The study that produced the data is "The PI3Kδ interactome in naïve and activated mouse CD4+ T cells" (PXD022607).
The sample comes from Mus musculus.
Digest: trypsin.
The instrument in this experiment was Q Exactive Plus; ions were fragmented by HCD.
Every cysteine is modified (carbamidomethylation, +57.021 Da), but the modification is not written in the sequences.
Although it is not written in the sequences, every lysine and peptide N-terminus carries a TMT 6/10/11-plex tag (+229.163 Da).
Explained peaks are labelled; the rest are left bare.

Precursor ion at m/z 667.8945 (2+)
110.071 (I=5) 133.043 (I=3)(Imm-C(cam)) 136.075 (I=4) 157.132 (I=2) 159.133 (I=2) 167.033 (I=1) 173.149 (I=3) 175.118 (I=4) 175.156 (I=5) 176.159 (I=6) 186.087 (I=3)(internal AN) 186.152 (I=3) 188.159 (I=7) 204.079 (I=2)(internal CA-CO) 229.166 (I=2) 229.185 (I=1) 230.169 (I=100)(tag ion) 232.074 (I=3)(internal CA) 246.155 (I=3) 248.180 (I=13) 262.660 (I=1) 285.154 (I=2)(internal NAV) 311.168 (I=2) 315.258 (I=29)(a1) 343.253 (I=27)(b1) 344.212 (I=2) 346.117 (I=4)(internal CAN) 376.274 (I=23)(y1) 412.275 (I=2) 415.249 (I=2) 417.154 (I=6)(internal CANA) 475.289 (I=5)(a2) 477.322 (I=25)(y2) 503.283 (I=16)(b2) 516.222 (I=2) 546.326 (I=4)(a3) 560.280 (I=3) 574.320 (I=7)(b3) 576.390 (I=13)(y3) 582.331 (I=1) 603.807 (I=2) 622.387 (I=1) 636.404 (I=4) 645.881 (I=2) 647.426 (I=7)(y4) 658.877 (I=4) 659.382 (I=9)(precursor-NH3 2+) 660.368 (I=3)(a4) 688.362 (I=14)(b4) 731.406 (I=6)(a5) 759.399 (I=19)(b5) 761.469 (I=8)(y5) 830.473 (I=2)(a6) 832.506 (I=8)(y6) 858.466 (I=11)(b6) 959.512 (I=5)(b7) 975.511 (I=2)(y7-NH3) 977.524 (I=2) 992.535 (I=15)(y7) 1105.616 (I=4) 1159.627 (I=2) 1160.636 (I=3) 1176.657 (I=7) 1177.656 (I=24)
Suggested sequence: ICANAVTK
Certainty: very high, 99%
PTMs: only the fixed ones | Formula: C52[13C]8H105N13[15N]2O16S | Mass error: -3.7 ppm | Share of listed intensity explained: 74% | Cleavages seen: 7 of 7 | Precursor neutral mass: 1333.774 Da